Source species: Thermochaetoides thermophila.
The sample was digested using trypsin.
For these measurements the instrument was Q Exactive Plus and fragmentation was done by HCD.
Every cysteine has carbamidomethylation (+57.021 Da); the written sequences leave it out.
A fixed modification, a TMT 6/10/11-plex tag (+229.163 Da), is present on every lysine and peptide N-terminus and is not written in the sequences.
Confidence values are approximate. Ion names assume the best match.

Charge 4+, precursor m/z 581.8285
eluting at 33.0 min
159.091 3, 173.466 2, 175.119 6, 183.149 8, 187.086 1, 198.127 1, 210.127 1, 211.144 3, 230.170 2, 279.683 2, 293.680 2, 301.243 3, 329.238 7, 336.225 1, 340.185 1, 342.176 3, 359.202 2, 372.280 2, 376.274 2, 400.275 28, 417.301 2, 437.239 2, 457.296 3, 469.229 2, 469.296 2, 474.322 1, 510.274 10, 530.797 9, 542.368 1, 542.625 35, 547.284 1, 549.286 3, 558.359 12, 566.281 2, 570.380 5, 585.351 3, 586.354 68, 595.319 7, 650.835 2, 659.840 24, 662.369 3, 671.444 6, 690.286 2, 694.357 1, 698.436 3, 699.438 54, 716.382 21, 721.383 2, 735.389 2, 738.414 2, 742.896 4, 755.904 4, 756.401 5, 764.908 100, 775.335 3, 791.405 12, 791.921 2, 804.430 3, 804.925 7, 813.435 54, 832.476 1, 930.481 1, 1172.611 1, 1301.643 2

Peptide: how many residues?
18 residues in total.

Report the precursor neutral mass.
Taking the proton mass 1.00728 off the m/z and then multiplying by 4 gives 2323.285 Da.

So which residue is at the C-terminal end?
Arginine, written R.

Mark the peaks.
m/z 159.091: immonium W
m/z 175.119: y1
m/z 183.149: int. LP-CO
m/z 211.144: int. LP
m/z 230.170: whole tag
m/z 301.243: a1
m/z 329.238: b1
m/z 340.185: int. PIE
m/z 342.176: y3-NH3
m/z 359.202: y3
m/z 372.280: a2
m/z 400.275: b2
m/z 437.239: int. PPIE
m/z 469.229: int. PIEE
m/z 510.274: y13(3+)
m/z 530.797: y9(2+)
m/z 542.625: y14(3+)
m/z 547.284: y5
m/z 558.359: a3
m/z 566.281: int. PPIEE
m/z 586.354: b3
m/z 595.319: y10(2+)
m/z 650.835: y11-H2O(2+)
m/z 659.840: y11(2+)
m/z 671.444: a4
m/z 694.357: y6
m/z 699.438: b4
m/z 716.382: y12(2+)
m/z 738.414: int. PIEELR
m/z 755.904: y13-H2O(2+)
m/z 756.401: y13-NH3(2+)
m/z 764.908: y13(2+)
m/z 791.405: y7
m/z 804.430: y14-H2O(2+)
m/z 804.925: y14-NH3(2+)
m/z 813.435: y14(2+)
m/z 930.481: y8-NH3
m/z 1172.611: y10-NH3
m/z 1301.643: y11-NH3

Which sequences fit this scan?
#1 VAWLPPIEELRPFSTPSR (99%)

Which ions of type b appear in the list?
b1, b2, b3 and b4.

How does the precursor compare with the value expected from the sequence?
Compared with the calculated m/z (581.8296), the error amounts to -1.8 ppm.

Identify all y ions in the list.
y1, y3, y5, y6, y7, y9, y10, y11, y12, y13 and y14.

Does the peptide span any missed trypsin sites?
Zero missed sites.